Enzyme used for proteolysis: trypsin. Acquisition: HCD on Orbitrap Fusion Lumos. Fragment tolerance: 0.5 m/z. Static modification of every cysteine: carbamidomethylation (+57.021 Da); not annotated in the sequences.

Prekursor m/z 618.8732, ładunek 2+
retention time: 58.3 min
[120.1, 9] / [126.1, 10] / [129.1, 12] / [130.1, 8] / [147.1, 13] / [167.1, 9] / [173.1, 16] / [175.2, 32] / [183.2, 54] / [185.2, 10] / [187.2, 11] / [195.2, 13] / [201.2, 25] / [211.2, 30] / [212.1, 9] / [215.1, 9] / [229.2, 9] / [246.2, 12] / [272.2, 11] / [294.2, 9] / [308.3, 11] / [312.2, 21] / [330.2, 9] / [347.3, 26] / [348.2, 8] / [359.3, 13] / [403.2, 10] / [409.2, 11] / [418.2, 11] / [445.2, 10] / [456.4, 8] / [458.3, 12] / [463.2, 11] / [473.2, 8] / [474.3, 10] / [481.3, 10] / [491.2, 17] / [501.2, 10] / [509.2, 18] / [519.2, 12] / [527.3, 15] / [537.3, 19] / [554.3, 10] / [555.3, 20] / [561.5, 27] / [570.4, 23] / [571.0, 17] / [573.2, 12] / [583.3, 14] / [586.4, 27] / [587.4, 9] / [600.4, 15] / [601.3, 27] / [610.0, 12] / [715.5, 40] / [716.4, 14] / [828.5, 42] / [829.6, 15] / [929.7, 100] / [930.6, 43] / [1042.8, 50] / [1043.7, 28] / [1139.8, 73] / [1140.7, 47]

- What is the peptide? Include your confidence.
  {"PPLTLEQVLAR": "high"}

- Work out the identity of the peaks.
  175.2 → y1
195.2 → b2
229.2 → y2-NH3
246.2 → y2
308.3 → b3
359.3 → y3
409.2 → b4
458.3 → y4
570.4 → y10^2
586.4 → y5
587.4 → y5 13C
610.0 → parent-H2O^2
715.5 → y6
716.4 → y6 13C
828.5 → y7
829.6 → y7 13C
929.7 → y8
930.6 → y8 13C
1042.8 → y9
1043.7 → y9 13C
1139.8 → y10
1140.7 → y10 13C

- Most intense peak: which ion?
  That's y8 at m/z 929.7, in other words the last 8 residues (TLEQVLAR), charge 1+.

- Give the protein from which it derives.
  Uncharacterized protein (Tb10.61.2890, Q388K0), residues 2 to 12.

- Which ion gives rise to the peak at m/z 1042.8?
  m/z 1042.8 is due to y9, that is, the last 9 residues (LTLEQVLAR), charge 1+.

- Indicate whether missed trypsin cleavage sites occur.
  No missed cleavages.